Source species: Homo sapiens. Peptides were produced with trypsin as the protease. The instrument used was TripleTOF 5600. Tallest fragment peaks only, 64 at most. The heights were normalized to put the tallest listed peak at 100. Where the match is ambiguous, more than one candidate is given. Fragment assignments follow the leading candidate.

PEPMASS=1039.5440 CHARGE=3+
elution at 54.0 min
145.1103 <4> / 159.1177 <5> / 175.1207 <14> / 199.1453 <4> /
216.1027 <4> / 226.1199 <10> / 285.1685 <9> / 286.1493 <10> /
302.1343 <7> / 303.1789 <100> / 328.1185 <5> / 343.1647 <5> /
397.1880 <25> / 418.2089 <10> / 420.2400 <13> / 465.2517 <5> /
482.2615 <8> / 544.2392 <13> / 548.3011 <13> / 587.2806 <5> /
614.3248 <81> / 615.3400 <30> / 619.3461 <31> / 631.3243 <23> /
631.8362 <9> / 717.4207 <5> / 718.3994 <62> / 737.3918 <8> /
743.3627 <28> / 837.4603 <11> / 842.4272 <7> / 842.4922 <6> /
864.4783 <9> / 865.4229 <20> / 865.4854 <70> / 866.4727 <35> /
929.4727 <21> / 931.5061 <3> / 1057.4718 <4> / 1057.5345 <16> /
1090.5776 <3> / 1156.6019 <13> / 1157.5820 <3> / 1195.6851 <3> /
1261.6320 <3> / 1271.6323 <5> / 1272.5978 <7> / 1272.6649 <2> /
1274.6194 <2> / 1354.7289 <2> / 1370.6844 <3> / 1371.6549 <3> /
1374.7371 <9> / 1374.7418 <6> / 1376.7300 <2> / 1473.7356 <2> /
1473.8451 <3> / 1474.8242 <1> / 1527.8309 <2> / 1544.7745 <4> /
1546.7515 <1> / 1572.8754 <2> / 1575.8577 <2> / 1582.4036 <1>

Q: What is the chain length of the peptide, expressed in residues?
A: Peptide length = 26 residues.

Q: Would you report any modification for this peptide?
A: Yes, it is modified: an iTRAQ 8-plex tag on the N-terminus.

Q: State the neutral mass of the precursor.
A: It is 3115.610 Da, since (m/z − 1.00728) × 3 gives that value.

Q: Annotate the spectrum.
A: y2 303.1789 | y5 614.3248 | b5 865.4854 | b4 718.3994 | b3 619.3461 | y6 743.3627 | int PQNG 397.1880 | y8 929.4727 | y9 1057.5345 | y1 175.1207 | y10 1156.6019 | b1 420.2400 | b2 548.3011 | y2-NH3 286.1493 | int PQ 226.1199 | y3 418.2089 | b10 1374.7371 | y2-H2O 285.1685 | y7 842.4272 | int SVD 302.1343 | int DVQ 343.1647 | y11 1271.6323 | int VV 199.1453 | y14 1544.7745 | b7 1090.5776 | b9 1261.6320 | y12 1370.6844 | b12 1572.8754

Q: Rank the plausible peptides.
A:
* [+304.2054]-DQAVFPQNGLVVSSVDVQSVEPVDQR | 99%

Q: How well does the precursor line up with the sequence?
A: Calc. m/z 1039.5437, error +0.3 ppm.

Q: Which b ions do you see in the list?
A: b1, b2, b3, b4, b5, b7, b9, b10 and b12.

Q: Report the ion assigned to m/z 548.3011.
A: The m/z 548.3011 peak is b2, meaning the first 2 residues (DQ), charge 1+.